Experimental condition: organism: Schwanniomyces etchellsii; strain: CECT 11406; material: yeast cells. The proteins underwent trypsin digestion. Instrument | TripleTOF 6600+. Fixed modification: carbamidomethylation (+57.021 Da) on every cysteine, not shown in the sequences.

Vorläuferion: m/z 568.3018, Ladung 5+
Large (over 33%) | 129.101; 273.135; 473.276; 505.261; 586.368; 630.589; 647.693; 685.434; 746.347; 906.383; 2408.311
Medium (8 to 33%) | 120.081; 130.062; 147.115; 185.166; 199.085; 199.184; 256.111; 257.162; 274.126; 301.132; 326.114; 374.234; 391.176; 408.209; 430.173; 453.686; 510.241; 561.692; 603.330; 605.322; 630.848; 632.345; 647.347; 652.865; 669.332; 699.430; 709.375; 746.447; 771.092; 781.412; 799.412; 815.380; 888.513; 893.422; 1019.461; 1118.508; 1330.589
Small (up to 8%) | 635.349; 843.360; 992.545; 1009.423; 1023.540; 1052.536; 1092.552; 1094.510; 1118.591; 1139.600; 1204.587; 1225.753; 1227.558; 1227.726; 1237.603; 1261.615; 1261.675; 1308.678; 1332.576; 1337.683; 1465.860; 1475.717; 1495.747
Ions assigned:
147.115 y1
408.209 y4
505.261 y5
746.447 y7
888.513 y9
652.865 y13 2+
473.276 y14 3+
647.347 y20 3+
771.092 y24 3+
2408.311 y25
301.132 b2
430.173 b3
1139.600 b11
129.101 y1-H2O
391.176 y4-NH3
1337.683 b27-NH3 2+
273.135 a2
Best candidate: NWEPSKGVGAIGSHIDSLTAALKPSSSK (probable, 90%)
Modified residues: none
Chemical formula: C124H201N35O41
Precursor mass error: +0.2 ppm
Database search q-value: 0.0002